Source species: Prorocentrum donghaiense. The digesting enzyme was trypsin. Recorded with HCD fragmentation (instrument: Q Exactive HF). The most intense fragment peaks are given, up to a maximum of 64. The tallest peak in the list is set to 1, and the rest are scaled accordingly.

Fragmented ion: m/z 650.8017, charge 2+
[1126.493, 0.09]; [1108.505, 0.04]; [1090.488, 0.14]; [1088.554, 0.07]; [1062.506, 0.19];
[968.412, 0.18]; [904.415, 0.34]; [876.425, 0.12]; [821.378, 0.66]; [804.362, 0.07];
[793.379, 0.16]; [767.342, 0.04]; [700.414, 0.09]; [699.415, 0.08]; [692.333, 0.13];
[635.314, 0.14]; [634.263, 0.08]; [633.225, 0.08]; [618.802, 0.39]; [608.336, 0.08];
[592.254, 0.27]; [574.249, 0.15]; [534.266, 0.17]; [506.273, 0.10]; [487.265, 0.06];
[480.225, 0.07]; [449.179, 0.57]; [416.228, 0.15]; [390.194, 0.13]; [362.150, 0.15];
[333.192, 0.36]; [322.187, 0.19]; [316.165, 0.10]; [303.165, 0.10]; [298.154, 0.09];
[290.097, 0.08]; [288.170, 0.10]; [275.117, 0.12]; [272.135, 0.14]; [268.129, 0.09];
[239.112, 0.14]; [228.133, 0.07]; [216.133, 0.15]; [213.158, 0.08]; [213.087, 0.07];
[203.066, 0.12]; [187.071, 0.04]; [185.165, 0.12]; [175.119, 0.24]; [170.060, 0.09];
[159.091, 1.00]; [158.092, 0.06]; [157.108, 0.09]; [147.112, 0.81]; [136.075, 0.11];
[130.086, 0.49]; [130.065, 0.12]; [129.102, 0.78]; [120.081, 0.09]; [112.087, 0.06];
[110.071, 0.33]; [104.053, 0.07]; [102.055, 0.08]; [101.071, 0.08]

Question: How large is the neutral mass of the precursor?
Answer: 1299.589 Da = 2 × (m/z − 1.00728).

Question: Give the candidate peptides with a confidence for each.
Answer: RDYVTGEM[Oxidation]WK [0.99]

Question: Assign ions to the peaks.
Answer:
159.091 → imm. W
147.112 → y1
129.102 → y1-18
821.378 → b7
130.086 → y1-17
618.802 → precursor-64(2+)
333.192 → y2
904.415 → b8-64
968.412 → b8
534.266 → b4
793.379 → a7
416.228 → y3-64
272.135 → b2
635.314 → b5
1090.488 → b9-64
692.333 → b6
136.075 → imm. Y
316.165 → y2-17
506.273 → a4
1126.493 → y9-18
102.055 → imm. E
480.225 → y3
104.053 → imm. M
112.087 → imm. R-17
187.071 → int. GE
767.342 → y6

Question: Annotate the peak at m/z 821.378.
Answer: For m/z 821.378, the assignment is b7: the first 7 residues (RDYVTGE), charge 1+.

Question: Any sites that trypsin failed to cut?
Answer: 1, on the C-terminal side of R1.

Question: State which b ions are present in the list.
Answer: b2, b4, b5, b6, b7 and b8.

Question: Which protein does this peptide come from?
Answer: Cytochrome b5 heme-binding domain-containing protein (PCOR1329_LOCUS5604, A0ABN9PSL7, Prorocentrum cordatum), residues 293 to 302 (other genes whose proteins hold it: 12).